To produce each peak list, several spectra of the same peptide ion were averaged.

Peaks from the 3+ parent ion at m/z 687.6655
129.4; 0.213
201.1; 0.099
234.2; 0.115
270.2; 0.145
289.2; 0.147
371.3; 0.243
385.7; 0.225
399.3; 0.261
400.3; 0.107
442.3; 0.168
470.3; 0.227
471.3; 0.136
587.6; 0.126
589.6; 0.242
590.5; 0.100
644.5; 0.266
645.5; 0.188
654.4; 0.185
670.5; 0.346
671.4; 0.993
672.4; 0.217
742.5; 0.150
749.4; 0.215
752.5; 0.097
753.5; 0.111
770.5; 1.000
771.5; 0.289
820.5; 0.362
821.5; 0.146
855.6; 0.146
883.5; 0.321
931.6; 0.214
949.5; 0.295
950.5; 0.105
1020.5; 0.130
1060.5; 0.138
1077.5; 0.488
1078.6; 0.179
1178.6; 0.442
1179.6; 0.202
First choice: QREGAEVITGAEAC(+57.02)FAHSK
Match probability: 0.99
Formula: C86H137N27O30S
Cleavages seen: 11 of 18
Residues whose order the peaks leave open: Q1-E6, C14-F15, S18-K19
Fragment annotation: y2 (234.2), y3 (371.3), y4 (442.3), y6 (749.4), y7 (820.5), y8 (949.5), y9 (1020.5), y10 (1077.5), y11 (1178.6), b6 (671.4), b7 (770.5), b7++ (385.7), b8 (883.5), y8-H2O (931.6), y10-NH3 (1060.5), b6-NH3 (654.4), b7-H2O (752.5), b7-NH3 (753.5), a7 (742.5), a8 (855.6), b6 M+1 (672.4), b7 M+1 (771.5), y7 M+1 (821.5), y8 M+1 (950.5), y10 M+1 (1078.6), y11 M+1 (1179.6)

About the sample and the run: Sampled organism(s): Zea mays. Fragmentation = HCD. Fragment masses are of low resolution, good to about 0.5 m/z.